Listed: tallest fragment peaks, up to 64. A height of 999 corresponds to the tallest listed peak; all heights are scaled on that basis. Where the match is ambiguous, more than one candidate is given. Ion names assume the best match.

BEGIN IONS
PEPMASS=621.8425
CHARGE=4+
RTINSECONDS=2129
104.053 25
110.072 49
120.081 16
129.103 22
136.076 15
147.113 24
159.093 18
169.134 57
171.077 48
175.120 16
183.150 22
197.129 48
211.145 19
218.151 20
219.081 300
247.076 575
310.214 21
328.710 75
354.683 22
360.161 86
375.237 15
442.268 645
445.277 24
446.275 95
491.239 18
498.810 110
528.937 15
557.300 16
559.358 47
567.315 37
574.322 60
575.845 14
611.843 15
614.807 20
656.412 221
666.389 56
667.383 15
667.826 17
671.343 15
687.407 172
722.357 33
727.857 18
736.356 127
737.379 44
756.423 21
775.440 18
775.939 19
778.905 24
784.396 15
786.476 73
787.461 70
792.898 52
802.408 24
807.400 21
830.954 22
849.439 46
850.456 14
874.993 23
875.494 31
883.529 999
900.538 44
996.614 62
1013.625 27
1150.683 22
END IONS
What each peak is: y_1 +R (175.120), y_3 +TV (375.237), y_4 +A (446.275), y_5 +L (559.358), y_6 +P (656.412), y_6^2 (328.710), y_7 +M (787.461), y_8 +I (900.538), y_9 +I (1013.625), y_10 +H (1150.683), y_10^2 (575.845), y_13^2 +VYH (775.440), y_15^2 +AQ (874.993), b_7 (736.356), b_8 +A (807.400), b_12^2 (667.826), b_13^3 +H (491.239), b_14^2 +I (792.898), b_14^3 (528.937), b_15^2 +I (849.439), y_14-NH3^2 (830.954), immonium M (104.053), immonium H (110.072), immonium Y (136.076), immonium W (159.093), y_13^2 13C (775.939), y_15^2 13C (875.494)
Match: WGHGNALAQVYHHIIMPLATVR, fairly confident, 90%
Precursor error: +16.1 ppm; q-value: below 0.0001; Protein's organism: Nitratidesulfovibrio vulgaris
Likely interfering peptide: DMLPVLEQVAK, charge 2, m/z 621.84; its peaks: y_1 (147.113), y_2 (218.151), b_2 (247.076), b_3 (360.161), y_4 (445.277), y_5 (574.322), y_6 (687.407), y_7 (786.476), y_8 (883.529), y_9 (996.614)

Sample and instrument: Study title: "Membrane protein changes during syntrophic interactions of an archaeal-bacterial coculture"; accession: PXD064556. The study covers Nitratidesulfovibrio vulgaris str. Hildenborough and Methanococcus maripaludis S2. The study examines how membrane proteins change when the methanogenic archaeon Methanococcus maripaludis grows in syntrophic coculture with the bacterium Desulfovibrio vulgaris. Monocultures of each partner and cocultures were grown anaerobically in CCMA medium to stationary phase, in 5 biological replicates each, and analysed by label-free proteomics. Digestion was done with trypsin. Peptides were fragmented with HCD and the spectra were recorded on Orbitrap Exploris 480.